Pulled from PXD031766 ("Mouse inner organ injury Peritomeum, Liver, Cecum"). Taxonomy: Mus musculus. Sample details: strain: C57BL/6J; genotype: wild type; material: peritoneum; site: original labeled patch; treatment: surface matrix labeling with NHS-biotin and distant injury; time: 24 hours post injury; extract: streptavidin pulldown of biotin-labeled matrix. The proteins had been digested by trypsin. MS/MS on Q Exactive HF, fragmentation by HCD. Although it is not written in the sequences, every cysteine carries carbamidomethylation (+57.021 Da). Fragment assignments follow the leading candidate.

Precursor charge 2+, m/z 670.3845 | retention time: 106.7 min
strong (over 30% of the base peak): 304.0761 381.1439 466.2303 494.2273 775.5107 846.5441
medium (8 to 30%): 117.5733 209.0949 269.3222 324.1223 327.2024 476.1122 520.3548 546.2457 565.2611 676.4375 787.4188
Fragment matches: 520.3548 -> y4+, 676.4375 -> y6+ +VG, 775.5107 -> y7+ +V, 846.5441 -> y8+ +A, 209.0949 -> b2+ +[Gln->pyro-Glu]-QP, 324.1223 -> b3+ +D, 381.1439 -> b4+ +G, 494.2273 -> b5+ +I, 565.2611 -> b6+ +A, 466.2303 -> a5+, 327.2024 -> int(AVVG)
Interpretation: [Gln->pyro-Glu]-QPDGIAVVGIFLK
Probability: 99%
Mods: cyclisation to pyroglutamate on the N-terminus
Elemental formula: C64H102N14O17
Calculated mass: 1338.7547 Da
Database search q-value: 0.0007
Protein match: Carbonic anhydrase 3 (Ca3, P16015)
Precursor neutral mass: 1338.754 Da